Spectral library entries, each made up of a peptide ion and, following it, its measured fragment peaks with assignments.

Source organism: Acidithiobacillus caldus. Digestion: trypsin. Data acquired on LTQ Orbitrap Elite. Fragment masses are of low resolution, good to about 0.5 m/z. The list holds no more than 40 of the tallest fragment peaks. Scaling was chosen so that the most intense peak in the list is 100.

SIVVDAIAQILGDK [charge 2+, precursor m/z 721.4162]
[319.1,33.8] y3
[432.3,20.7] y4
[514.3,5.9] b5
[545.4,13.8] y5
[567.4,9.0] b6-H2O
[585.4,6.2] b6
[598.3,7.4]
[608.4,6.2]
[615.4,19.7]
[621.4,6.3] y12^2
[673.5,37.1] y6
[680.5,17.7] b7-H2O
[698.5,18.3] b7
[700.4,67.0]
[711.8,13.3]
[713.0,16.5]
[713.4,100.0]
[744.5,56.2] y7
[769.6,12.1] b8
[786.5,8.1]
[797.2,6.0]
[805.4,6.8]
[818.5,17.1]
[857.6,12.3] y8
[873.7,5.7]
[897.6,7.1] b9
[911.5,7.0] y9-NH3
[923.7,6.2]
[928.6,15.6] y9
[968.6,10.7]
[969.0,11.7]
[1010.6,20.1] b10
[1043.7,29.1] y10
[1063.2,6.5]
[1105.8,8.3] b11-H2O
[1116.8,7.0]
[1123.8,57.6] b11
[1142.7,18.6] y11
[1229.8,8.9]
[1241.8,8.1] y12
How sure: very strong